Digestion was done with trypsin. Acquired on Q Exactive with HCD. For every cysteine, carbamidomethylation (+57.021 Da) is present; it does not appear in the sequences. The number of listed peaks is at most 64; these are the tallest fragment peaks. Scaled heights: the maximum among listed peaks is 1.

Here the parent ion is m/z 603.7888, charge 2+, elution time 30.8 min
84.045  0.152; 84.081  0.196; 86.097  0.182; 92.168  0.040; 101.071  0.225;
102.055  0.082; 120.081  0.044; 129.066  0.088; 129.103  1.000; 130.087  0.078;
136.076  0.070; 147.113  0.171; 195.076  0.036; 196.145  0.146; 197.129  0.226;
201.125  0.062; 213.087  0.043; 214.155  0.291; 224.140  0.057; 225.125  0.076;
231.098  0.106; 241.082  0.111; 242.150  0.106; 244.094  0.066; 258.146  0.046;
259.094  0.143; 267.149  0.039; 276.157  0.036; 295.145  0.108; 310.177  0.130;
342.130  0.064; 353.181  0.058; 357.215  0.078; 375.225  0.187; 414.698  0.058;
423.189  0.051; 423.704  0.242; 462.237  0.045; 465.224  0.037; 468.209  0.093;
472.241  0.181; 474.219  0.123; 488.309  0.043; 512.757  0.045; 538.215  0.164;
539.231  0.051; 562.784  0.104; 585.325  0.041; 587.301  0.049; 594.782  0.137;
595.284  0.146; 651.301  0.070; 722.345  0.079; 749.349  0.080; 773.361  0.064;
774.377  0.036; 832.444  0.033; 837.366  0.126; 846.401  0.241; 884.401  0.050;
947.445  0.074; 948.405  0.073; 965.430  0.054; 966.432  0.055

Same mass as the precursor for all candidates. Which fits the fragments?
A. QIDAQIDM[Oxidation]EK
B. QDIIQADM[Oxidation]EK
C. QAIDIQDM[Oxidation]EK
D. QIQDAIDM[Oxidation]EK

The answer is D, QIQDAIDM[Oxidation]EK.

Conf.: 99%
Peak labels: 147.113 = y1 | 276.157 = y2 | 423.189 = y3 | 538.215 = y4 | 651.301 = y5 | 722.345 = y6 | 837.366 = y7 | 965.430 = y8 | 242.150 = b2 | 129.103 = y1-H2O | 130.087 = y1-NH3 | 258.146 = y2-H2O | 587.301 = y5-CH4SO | 948.405 = y8-NH3 | 474.219 = y8-H2O^2 | 224.140 = b2-H2O | 225.125 = b2-NH3 | 353.181 = b3-NH3 | 468.209 = b4-NH3 | 101.071 = a1 | 214.155 = a2 | 594.782 = prec-H2O^2 | 595.284 = prec-NH3^2 | 84.045 = imm E-H2O | 84.081 = imm K-NH3 | 86.097 = imm L/I | 102.055 = imm E | 966.432 = y8 iso1
Looks chimeric with: EETPGTEWEK, charge 2, m/z 603.27; its peaks: 259.094 = b2 | 462.237 = y3 | 749.349 = y6 | 846.401 = y7 | 947.445 = y8